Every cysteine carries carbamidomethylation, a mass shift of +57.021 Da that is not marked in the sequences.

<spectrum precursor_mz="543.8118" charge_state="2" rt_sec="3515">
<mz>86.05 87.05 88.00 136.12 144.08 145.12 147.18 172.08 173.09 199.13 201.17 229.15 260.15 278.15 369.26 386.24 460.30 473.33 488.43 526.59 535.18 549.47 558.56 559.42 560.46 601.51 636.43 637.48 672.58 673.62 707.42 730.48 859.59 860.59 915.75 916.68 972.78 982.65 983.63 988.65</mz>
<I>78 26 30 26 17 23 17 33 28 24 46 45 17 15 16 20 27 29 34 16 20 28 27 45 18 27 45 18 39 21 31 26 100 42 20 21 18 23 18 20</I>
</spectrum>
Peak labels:
* 147.18 = y1
* 260.15 = y2
* 460.30 = y4
* 559.42 = y5
* 672.58 = y6
* 172.08 = b2
* 229.15 = b3
* 144.08 = a2
* 201.17 = a3
* 535.18 = p-H2O^2
* 86.05 = Imm-L/I
* 560.46 = y5 13C
* 673.62 = y6 13C
Possible sequences:
* NGGGEIVSLLK, 0.99
Modified residues: none
Error: +0.9 ppm
Share of listed intensity explained: 36%
Backbone bonds with an ion: 7 of 10
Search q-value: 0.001
Residues whose order the peaks leave open: N1-G2, G4-E5, S8-L9

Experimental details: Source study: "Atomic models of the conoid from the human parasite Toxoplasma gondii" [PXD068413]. The sample was obtained from Toxoplasma gondii. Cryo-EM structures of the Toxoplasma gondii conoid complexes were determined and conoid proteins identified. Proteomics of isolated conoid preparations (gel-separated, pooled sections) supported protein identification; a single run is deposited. Protease used: trypsin. Analysis was carried out on Orbitrap Eclipse. MS2 resolution: low (0.5 m/z tolerance).